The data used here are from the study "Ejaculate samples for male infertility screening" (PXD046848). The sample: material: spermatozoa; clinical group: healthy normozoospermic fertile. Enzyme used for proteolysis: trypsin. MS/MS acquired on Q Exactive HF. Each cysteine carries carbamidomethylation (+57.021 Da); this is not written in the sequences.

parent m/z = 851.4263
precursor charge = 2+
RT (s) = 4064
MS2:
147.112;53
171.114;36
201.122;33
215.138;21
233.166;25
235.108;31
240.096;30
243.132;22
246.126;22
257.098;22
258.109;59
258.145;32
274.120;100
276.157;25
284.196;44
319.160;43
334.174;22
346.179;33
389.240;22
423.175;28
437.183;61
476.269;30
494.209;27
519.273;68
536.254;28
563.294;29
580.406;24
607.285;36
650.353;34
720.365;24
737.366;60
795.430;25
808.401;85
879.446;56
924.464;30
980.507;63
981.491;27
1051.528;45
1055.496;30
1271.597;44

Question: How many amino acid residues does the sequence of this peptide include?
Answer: A total of 15 residues.

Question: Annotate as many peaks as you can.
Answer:
y5+	519.273
y1+	147.112
y11+	1271.597
b3+	284.196
y3+	319.160
b2+	171.114
int. TVG	258.145
y9+	1055.496
y8+	924.464
y7+	795.430

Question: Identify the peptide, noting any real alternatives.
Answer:
  IGLFSEMEYITVGDK, 99%
Apparently also in the isolation window: LCYVALDFEQEMATAASSSSLEK [z=3] - b2+ 274.120, y3+ 389.240, b3+ 437.183, y4+ 476.269, b4+ 536.254, b5+ 607.285, y7+ 737.366, y8+ 808.401, y11+ 1051.528